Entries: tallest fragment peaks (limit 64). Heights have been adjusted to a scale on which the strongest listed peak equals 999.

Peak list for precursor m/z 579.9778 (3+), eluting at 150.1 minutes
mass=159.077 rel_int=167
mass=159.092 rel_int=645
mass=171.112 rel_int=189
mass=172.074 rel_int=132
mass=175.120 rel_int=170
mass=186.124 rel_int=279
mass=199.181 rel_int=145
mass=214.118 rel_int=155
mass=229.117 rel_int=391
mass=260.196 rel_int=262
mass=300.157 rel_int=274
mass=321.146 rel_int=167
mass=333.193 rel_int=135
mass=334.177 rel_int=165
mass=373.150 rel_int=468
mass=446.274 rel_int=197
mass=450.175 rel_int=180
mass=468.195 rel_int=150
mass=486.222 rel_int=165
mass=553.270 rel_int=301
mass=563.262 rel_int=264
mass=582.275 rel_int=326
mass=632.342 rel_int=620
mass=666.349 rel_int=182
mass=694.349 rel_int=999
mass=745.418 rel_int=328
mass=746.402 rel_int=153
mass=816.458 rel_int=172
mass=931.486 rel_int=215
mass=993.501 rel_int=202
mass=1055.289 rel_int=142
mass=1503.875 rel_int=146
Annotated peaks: b7 694.349, imm. W 159.092, y5 632.342, int. GEW 373.150, int. LD 229.117, y6 745.418, int. LDA 300.157, y2 260.196, y8 931.486, b10 993.501, y3 446.274, int. GL 171.112, b5-H2O 450.175, y7 816.458
Best candidate: EHGSGLLLDAIGEWLK
How sure: probable, 90%
Mods: none | Calculated monoisotopic mass: 1736.9097 Da | Mass error: +1.1 ppm | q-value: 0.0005 | Residues the ladder does not order: E1-L7, G12-E13, L15-K16

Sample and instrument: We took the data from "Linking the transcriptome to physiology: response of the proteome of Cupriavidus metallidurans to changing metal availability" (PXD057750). The sample was taken from Cupriavidus metallidurans CH34. Sample conditions: medium: Tris-buffered mineral salt medium with sodium gluconate. Proteolysis: trypsin. Mass spectrometer Orbitrap Exploris 480, fragmentation HCD.